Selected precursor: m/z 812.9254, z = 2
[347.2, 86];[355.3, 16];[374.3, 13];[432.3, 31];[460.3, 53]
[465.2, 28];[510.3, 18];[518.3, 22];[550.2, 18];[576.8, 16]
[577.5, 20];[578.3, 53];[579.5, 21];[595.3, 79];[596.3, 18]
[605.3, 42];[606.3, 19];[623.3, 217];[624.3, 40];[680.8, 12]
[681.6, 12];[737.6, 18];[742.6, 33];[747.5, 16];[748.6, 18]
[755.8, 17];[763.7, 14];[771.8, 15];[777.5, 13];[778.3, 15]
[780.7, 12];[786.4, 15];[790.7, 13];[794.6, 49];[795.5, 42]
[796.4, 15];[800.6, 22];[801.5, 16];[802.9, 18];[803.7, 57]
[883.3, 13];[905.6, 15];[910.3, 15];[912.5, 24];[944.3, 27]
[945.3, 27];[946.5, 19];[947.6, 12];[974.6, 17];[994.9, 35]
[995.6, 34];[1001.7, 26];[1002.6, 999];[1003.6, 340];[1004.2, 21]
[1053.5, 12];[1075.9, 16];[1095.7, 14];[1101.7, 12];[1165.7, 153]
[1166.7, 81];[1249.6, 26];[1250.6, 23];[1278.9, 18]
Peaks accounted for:
742.6	y7
1002.6	y9
1165.7	y10
347.2	b3
460.3	b4
623.3	b5
605.3	b5-H2O
432.3	a4
595.3	a5
912.5	a8
606.3	b5-H2O isotope
624.3	b5 isotope
1003.6	y9 isotope
1166.7	y10 isotope
Proposed peptide: C[+71.0371]GDLYPYGLQLLAK, probability 40%
Neutral mass: 1623.836 Da

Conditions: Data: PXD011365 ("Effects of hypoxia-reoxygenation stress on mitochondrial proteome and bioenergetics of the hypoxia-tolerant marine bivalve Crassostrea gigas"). Organism of origin: Magallana gigas. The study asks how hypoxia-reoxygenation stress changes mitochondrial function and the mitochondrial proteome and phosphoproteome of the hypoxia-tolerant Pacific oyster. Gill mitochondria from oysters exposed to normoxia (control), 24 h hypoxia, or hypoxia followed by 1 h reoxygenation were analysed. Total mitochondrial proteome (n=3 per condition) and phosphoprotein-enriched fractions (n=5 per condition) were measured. Proteins were subjected to digestion with trypsin. Fragmentation type: CID. Fragment m/z values are accurate only to about 0.5.